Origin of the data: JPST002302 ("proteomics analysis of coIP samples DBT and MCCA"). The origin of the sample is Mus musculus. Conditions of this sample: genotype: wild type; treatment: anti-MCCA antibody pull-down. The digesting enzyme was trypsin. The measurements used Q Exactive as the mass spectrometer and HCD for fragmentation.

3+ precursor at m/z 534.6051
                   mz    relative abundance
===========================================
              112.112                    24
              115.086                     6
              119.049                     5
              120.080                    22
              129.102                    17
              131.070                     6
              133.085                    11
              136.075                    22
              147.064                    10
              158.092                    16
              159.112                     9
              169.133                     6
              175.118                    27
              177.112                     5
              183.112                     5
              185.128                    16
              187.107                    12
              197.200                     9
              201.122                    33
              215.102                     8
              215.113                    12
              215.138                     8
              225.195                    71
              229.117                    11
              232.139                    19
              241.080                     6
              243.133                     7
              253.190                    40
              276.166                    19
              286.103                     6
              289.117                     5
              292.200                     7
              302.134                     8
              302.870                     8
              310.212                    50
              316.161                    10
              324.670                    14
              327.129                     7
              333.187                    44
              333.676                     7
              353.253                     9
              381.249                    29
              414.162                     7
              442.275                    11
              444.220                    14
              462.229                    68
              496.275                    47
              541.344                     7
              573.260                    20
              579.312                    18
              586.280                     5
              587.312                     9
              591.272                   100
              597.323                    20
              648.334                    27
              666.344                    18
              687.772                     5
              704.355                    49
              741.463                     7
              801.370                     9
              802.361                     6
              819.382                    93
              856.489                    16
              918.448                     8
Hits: {"[Delta:H(2)C(2)]-ILGADTSVDLEETGR": "90%"}
Share of listed intensity explained: 75% | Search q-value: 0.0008 | Order taken from the database: I1-L2
Peak labels:
| m/z | ion |
|---|---|
| 112.11 | a1 |
| 158.09 | y1-NH3 |
| 159.11 | internal SV-CO |
| 175.12 | y1 |
| 187.11 | internal SV |
| 201.12 | internal DL-CO |
| 215.10 | internal VD |
| 215.11 | y2-NH3 |
| 215.14 | internal LE-CO |
| 225.20 | a2 |
| 229.12 | internal DL |
| 232.14 | y2 |
| 243.13 | internal LE |
| 253.19 | b2 |
| 292.20 | b3-H2O |
| 302.13 | internal SVD |
| 310.21 | b3 |
| 316.16 | y3-NH3 |
| 333.19 | y3 |
| 353.25 | a4 |
| 381.25 | b4 |
| 444.22 | y4-H2O |
| 462.23 | y4 |
| 496.28 | b5 |
| 573.26 | y5-H2O |
| 579.31 | b6-H2O |
| 591.27 | y5 |
| 597.32 | b6 |
| 666.34 | b7-H2O |
| 704.36 | y6 |
| 801.37 | y7-H2O |
| 802.36 | y7-NH3 |
| 819.38 | y7 |
| 918.45 | y8 |